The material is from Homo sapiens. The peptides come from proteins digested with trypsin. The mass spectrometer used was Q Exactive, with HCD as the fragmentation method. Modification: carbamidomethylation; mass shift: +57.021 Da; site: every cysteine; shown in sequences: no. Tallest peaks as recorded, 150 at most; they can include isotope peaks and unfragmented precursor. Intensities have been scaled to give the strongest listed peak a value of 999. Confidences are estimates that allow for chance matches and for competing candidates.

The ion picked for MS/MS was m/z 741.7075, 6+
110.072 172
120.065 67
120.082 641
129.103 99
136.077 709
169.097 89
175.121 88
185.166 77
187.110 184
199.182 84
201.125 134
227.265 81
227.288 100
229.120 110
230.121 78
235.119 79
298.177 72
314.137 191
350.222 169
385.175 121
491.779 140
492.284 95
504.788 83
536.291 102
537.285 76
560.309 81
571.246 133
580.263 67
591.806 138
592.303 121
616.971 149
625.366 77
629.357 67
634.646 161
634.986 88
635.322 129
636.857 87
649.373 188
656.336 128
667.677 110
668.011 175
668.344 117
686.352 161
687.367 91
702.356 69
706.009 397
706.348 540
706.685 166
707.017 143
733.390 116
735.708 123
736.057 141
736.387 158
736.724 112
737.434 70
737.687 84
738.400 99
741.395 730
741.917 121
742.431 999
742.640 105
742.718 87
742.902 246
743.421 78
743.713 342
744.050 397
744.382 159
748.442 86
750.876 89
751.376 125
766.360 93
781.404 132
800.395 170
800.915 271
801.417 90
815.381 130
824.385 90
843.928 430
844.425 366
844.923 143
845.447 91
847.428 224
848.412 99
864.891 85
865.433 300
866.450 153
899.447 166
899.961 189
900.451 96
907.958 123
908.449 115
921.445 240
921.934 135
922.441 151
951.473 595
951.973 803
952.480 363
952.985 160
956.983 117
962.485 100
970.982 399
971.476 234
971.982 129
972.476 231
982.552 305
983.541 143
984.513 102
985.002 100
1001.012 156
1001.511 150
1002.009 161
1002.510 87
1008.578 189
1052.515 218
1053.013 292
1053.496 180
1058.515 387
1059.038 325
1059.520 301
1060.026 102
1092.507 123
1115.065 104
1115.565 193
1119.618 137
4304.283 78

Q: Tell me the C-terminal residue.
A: It is arginine (R).

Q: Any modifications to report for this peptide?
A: The answer is no.

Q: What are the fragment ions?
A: y1+ +R = 175.121 | y6+ = 748.442 | y8+ +PH = 982.552 | y8++ = 491.779 | y9+ +H = 1119.618 | y9++ = 560.309 | y11++ +HD = 686.352 | y12++ +E = 750.876 | y13++ +V = 800.395 | y14++ +S = 843.928 | y15++ +Q = 907.958 | y16++ +S = 951.473 | y16+++ = 634.646 | y17++ +V = 1001.012 | y17+++ = 667.677 | y18++ +D = 1058.515 | y18+++ = 706.009 | y19++ +I = 1115.065 | y19+++ = 743.713 | y20+++ +I = 781.404 | y37^6 = 706.348 | b3+ +LVH = 350.222 | b5+ +AD = 536.291 | b6+ +L = 649.373 | b8+ +SE = 865.433 | b17++ = 921.445 | b18++ +V = 970.982 | b19++ +Y = 1052.515 | y15-NH3++ = 899.447 | b8-H2O+ = 847.428 | a2+ = 185.166 | int. VS-H2O = 169.097 | int. VS = 187.110 | int. LS = 201.125 | int. DL = 229.120 | int. HP = 235.119 | H immonium = 110.072 | F immonium = 120.082 | Y immonium = 136.077 | y8++ isotope = 492.284 | y16+++ isotope = 634.986 | y16+++ 2nd isotope = 635.322 | y17+++ isotope = 668.011 | y17+++ 2nd isotope = 668.344 | y19+++ isotope = 744.050 | y19+++ 2nd isotope = 744.382 | y12++ isotope = 751.376 | y14++ isotope = 844.425 | y14++ 2nd isotope = 844.923 | y16++ isotope = 951.973 | y16++ 2nd isotope = 952.480 | y16++ 3rd isotope = 952.985 | b18++ isotope = 971.476 | b18++ 2nd isotope = 971.982 | b18++ 3rd isotope = 972.476 | y17++ isotope = 1001.511 | y17++ 2nd isotope = 1002.009 | y17++ 3rd isotope = 1002.510 | b19++ isotope = 1053.013 | y19++ isotope = 1115.565

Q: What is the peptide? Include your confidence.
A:
#1 LVHADLSEFNMLYHGGGVYIIDVSQSVEHDHPHALEFLR - very high, 99%